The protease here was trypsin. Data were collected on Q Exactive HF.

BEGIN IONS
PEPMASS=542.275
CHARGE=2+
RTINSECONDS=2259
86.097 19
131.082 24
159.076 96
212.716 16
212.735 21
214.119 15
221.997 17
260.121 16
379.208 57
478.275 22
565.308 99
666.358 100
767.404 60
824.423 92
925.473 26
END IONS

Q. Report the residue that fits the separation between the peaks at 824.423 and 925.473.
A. The distance between the peaks is 101.050, which fits the residue mass of threonine (T), 101.048.

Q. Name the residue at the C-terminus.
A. Arginine (R).

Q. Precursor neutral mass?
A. Neutral mass: 1082.535 Da; formula: (m/z − 1.00728) × 2.

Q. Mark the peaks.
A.
379.208 → y3
478.275 → y4
565.308 → y5
666.358 → y6
767.404 → y7
824.423 → y8
925.473 → y9
159.076 → b2
260.121 → b3
131.082 → a2

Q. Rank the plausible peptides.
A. TGTGTTSVFGR (confidence 0.99)

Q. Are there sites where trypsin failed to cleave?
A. No missed sites.

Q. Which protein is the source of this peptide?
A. Thymidylate synthase (thyA, A0A147FAT1, Microbacterium testaceum), residues 34 to 44; it is shared, with other genes numbering 2.